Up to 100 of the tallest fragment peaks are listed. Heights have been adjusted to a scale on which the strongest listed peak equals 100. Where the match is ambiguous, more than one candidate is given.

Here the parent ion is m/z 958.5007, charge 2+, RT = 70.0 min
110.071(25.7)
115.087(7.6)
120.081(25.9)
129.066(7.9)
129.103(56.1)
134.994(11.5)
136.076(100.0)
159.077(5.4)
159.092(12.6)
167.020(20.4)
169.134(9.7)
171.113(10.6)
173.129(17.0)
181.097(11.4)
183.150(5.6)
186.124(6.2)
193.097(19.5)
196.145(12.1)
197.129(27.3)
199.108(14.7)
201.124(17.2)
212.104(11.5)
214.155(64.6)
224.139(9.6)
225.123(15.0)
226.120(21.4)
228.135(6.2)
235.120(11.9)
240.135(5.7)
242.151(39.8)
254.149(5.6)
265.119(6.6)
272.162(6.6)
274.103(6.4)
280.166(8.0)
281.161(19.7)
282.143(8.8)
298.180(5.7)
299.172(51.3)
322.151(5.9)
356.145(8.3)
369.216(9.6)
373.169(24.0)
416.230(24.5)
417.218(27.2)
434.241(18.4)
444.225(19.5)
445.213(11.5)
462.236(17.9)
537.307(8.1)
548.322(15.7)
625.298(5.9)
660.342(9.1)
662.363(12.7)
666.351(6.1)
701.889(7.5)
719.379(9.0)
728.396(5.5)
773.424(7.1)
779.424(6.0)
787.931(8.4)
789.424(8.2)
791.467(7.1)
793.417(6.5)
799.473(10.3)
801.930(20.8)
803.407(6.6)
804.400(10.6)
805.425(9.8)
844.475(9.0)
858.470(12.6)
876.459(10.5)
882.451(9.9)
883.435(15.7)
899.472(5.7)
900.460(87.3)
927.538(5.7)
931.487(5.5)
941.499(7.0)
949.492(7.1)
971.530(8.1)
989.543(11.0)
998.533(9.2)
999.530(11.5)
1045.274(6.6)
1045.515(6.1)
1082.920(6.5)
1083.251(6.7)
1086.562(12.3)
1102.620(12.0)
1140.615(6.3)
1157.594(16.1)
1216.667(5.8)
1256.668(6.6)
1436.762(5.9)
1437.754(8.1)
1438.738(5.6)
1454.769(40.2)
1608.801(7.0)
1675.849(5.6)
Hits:
1. QIGYPTVASVPHSIINGY, probability 99%
Modifications: none
Calculated mass: 1914.9840 Da
Error: +1.5 ppm
Explained intensity: 60%
Bond coverage: 10 of 17
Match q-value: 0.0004
Species: Homo sapiens
Order not fixed by the main ion series: Q1-I2, P5-T6, S13-Y18
Marked peaks: {"imm. Y": 136.076, "y(8)": 900.460, "a(2)": 214.155, "b(3)": 299.172, "y(14)": 1454.769, "b(2)": 242.151, "int. VP": 197.129, "imm. H": 110.071, "b(3)-H2O": 281.161, "b(4)-H2O": 444.225, "a(4)": 434.241, "b(4)": 462.236, "int. TV": 201.124, "int. TV-CO": 173.129, "y(11)": 1157.594, "y(8)-NH3": 883.435, "int. PHSII": 548.322, "b(2)-NH3": 225.123, "int. PT": 199.108, "int. PHSIIN": 662.363, "y(10)": 1086.562, "int. PH": 235.120, "b(4)-NH3": 445.213, "y(9)": 999.530, "int. PT-H2O": 181.097, "int. IG": 171.113, "y(8)-H2O": 882.451, "int. VP-CO": 169.134, "int. PTVA": 369.216, "b(2)-H2O": 224.139, "b(10)-H2O": 998.533, "b(6)": 660.342, "y(14)-NH3++": 719.379, "b(3)-NH3": 282.143, "y(14)-NH3": 1437.754, "b(15)-H2O++": 773.424, "p-H2O++": 949.492, "y(7)": 803.407, "y(12)": 1256.668, "int. TVA": 272.162, "int. IN": 228.135, "y(6)": 666.351, "int. PHS": 322.151, "y(14)-H2O": 1436.762, "b(9)-H2O": 899.472, "int. TVA-H2O": 254.149, "int. AS": 159.077}

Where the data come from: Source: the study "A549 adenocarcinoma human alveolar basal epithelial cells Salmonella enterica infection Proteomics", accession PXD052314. The study's record names Escherichia coli and Homo sapiens. The sample: strain: A549; material: cells. No protease step here; the peptides were measured undigested. Data were collected with HCD fragmentation on Orbitrap Exploris 480.